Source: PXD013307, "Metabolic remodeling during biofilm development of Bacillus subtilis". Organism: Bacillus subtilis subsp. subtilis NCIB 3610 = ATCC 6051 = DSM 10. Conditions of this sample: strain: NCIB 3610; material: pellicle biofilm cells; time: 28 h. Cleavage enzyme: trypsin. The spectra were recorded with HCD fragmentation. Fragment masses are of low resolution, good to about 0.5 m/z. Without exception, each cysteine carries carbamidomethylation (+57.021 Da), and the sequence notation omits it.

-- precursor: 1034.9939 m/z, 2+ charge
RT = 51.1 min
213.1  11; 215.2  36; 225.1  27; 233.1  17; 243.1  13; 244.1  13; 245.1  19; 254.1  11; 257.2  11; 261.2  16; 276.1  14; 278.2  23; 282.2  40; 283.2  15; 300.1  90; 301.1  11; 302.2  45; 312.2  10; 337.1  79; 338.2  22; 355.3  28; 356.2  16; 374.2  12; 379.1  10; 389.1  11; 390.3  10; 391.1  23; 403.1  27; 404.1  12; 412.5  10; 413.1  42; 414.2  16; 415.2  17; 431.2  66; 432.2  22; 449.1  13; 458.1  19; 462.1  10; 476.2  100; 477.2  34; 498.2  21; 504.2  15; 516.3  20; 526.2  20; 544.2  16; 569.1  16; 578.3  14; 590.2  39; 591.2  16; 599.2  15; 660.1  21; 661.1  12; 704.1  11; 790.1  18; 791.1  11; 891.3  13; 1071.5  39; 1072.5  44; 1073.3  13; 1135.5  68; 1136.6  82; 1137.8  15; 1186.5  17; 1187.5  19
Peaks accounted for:
y2 +MK	278.2
y3 +T	379.1
y4 +P	476.2
y5 +N	590.2
y8 +TSL	891.3
y10 +PM[Oxidation]	1135.5
b2 +EI	243.1
b3 +G	300.1
b4 +M	431.2
b5 +I	544.2
b2-H2O	225.1
b4-H2O	413.1
b5-H2O	526.2
a2	215.2
a4	403.1
a5	516.3
b4-H2O isotope	414.2
b4 isotope	432.2
y4 isotope	477.2
y5 isotope	591.2
Peptide: EIGMIFQDPM[Oxidation]TSLNPTMK (very strong)
Modifications: oxidation on M10
Molecular formula: C89H145N21O29S3
Monoisotopic mass: 2067.9679 Da
Mass error: +2.6 ppm
Backbone bonds with an ion: 10 of 17
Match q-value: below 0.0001
From protein: Oligopeptide transport ATP-binding protein OppD (oppD, P24136)
Position in protein: 95-112
Neutral mass: 2067.973 Da
Order not fixed by the main ion series: E1-I2, F6-D8, P9-M10, T11-L13, M17-K18